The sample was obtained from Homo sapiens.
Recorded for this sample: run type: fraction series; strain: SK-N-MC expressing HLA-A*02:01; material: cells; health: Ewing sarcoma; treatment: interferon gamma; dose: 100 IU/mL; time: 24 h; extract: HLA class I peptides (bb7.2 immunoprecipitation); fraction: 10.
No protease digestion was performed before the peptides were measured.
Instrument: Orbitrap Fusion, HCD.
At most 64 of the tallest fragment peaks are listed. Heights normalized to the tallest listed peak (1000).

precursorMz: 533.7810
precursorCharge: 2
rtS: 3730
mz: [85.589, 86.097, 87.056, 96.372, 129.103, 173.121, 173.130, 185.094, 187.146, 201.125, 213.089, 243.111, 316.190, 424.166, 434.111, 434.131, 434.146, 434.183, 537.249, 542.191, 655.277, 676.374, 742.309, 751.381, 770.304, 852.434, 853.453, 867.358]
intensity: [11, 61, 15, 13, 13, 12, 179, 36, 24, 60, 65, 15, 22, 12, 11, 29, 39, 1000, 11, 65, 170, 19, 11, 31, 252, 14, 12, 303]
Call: TLDGHNLPSL - tentative or AGNPPLNSTVP - doubtful
More than one sequence is compatible with the scan.
Precursor neutral mass: 1065.547 Da
Peak assignments (first sequence): {"immonium L/I": 86.097, "y2-H2O": 201.125, "b7": 751.381, "a2": 187.146, "y3": 316.190, "immonium N": 87.056, "y8": 852.434}